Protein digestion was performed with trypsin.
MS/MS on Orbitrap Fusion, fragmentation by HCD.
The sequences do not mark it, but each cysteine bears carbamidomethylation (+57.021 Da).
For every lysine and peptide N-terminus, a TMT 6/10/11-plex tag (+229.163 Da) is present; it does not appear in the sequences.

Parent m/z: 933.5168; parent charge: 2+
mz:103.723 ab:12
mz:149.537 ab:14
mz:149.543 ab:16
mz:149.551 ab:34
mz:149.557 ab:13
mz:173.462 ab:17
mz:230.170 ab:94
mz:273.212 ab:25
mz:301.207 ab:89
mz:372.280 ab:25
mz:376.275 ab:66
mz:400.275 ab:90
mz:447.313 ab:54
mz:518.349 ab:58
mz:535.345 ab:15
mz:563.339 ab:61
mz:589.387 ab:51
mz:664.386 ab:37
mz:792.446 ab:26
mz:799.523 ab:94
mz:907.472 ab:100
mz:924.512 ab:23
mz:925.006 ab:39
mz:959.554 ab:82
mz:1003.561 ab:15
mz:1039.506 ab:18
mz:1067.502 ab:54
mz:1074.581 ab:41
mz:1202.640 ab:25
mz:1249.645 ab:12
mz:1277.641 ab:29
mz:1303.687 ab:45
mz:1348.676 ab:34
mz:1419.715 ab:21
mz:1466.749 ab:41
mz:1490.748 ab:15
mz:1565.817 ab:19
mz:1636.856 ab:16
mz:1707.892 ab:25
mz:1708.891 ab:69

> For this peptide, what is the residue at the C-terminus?
Lysine [K].

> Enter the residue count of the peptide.
13 residues long.

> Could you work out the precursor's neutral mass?
M = (m/z − 1.00728) × 2 = 1865.019 Da.

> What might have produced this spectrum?
1. AVYTQDCPLAAAK (near certain)

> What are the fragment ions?
907.47 (b6), 230.17 (whole tag), 799.52 (y6), 400.28 (b2), 301.21 (b1), 959.55 (y7), 376.28 (y1), 563.34 (b3), 518.35 (y3), 1067.50 (b7), 447.31 (y2), 589.39 (y4), 1303.69 (y10), 1466.75 (y11), 1074.58 (y8), 925.01 (p-NH3++), 664.39 (b4), 1348.68 (b10), 1277.64 (b9), 792.45 (b5), 372.28 (a2), 1202.64 (y9), 273.21 (a1), 924.51 (p-H2O++), 1419.72 (b11), 1565.82 (y12), 1039.51 (a7), 1490.75 (b12), 535.35 (a3), 1249.65 (a9)

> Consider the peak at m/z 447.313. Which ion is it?
m/z 447.313, ion y2, the last 2 residues (AK), charge 1+.

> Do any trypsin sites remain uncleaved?
Missed sites: 0.

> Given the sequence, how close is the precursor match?
Using the theoretical m/z of 933.5134, one obtains an error of +3.6 ppm.